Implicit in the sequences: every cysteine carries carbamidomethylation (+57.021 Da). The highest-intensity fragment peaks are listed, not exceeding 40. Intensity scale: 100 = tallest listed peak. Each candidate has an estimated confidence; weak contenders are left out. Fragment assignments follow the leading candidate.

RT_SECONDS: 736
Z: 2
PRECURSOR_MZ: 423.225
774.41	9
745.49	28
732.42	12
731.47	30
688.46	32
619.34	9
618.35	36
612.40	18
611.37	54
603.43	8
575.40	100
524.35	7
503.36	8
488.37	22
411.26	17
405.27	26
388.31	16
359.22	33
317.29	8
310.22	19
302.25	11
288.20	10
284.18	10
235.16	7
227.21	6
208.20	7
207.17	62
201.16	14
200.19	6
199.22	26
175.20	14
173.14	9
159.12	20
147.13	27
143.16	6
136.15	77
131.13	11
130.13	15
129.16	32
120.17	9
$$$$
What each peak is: 147.13: y1 +K | 310.22: y2 +Y | 411.26: y3 +T | 524.35: y4 +L | 611.37: y5 +S | 774.41: y6 +Y | 235.16: b2 +AY | 129.16: y1-H2O | 207.17: a2 | 136.15: imm(Y) | 612.40: y5 iso1
Sequences that fit:
1) AYSLTYK | secure
Modifications: none
Chemical formula: C40H60N8O12
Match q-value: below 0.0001
Protein match: Peptidase M50 (Nmar_0107, A9A146)
Location: 39-45
Taxon: Nitrosopumilus maritimus

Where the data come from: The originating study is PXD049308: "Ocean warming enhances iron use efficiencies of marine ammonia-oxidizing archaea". Sample: Nitrosopumilus maritimus SCM1. Sample details: strain: SCM1; material: whole cells; medium: trace metal clean medium with 1 mM ammonia. Proteolytic enzyme: trypsin. For these measurements the instrument was Orbitrap Fusion. Fragment tolerance: 0.5 m/z.